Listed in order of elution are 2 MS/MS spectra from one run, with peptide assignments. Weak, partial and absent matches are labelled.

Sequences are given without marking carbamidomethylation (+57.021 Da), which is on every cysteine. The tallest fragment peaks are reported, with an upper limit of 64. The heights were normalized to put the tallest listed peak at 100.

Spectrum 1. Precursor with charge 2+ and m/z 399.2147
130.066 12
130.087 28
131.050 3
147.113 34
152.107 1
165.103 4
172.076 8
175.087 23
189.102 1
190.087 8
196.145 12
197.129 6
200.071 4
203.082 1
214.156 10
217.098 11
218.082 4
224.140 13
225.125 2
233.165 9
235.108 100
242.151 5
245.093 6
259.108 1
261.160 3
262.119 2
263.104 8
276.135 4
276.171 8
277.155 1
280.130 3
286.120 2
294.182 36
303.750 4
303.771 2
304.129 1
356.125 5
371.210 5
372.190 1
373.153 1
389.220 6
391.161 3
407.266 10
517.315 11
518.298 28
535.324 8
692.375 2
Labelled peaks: nothing assigned
Rank 1: no reliable match
Precursor neutral mass: 796.415 Da

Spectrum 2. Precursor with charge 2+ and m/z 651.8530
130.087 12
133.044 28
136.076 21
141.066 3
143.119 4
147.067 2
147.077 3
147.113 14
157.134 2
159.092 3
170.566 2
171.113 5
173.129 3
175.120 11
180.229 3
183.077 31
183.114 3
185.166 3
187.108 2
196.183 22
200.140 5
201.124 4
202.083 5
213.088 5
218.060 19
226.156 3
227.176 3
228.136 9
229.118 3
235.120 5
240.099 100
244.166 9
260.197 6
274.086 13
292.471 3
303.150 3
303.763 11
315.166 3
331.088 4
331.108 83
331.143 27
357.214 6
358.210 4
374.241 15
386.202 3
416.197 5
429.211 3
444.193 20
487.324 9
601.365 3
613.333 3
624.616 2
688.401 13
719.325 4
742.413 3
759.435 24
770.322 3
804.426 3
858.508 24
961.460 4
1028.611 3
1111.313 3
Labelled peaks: {"147.113": "y1", "260.197": "y2", "374.241": "y3", "358.210": "y6^2+", "218.060": "b2", "331.143": "b3", "719.325": "b6", "130.087": "y1-NH3", "357.214": "y3-NH3", "133.044": "a1", "303.150": "a3"}
Rank 1: CGLKEMLPNLK
Assignment confidence: 0.65
Other possibilities: CGLKEMPLNLK 0.05
The peaks leave doubt about the order of one residue pair.
Precursor neutral mass: 1301.691 Da

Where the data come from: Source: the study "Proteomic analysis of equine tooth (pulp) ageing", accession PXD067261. Sample organism: Equus caballus. Conditions of this sample: material: dental pulp of cheek tooth; extract: guanidine hydrochloride extract. Cleaved with trypsin. Instrument: Q Exactive HF.